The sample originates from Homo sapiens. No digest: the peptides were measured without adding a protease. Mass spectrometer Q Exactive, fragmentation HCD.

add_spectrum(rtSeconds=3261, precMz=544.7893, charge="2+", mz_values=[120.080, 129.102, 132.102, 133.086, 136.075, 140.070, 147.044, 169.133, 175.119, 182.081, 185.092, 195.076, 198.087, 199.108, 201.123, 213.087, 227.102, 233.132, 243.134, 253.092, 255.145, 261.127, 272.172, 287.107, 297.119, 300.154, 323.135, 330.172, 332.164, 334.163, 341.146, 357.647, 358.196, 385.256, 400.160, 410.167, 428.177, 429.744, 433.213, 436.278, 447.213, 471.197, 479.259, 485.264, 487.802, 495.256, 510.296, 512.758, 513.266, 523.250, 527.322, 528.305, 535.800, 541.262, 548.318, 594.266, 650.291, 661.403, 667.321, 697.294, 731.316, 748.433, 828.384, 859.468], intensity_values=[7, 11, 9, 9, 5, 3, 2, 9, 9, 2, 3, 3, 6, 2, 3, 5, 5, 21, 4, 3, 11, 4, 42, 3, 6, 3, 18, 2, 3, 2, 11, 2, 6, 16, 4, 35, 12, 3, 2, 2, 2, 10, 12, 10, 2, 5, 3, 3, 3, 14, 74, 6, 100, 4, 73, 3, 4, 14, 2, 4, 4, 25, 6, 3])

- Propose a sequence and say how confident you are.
  1) (pyro)-QTQSIYIPR, 99%

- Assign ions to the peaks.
  136.075,Y immonium
175.119,y_1
185.092,a_2
195.076,b_2-H2O
201.123,int(SI)
213.087,b_2
255.145,y_2-NH3
272.172,y_2
323.135,b_3-H2O
341.146,b_3
385.256,y_3
410.167,b_4-H2O
428.177,b_4
429.744,y_7-H2O++
513.266,a_5
523.250,b_5-H2O
541.262,b_5
548.318,y_4
661.403,y_5
748.433,y_6
859.468,y_7-NH3
Another precursor seems to contribute: M(ox)IAFHDPEL [z=2] - y_1 132.102, b_2 261.127, b_3 332.164, y_3 358.196, b_6 731.316, y_7 828.384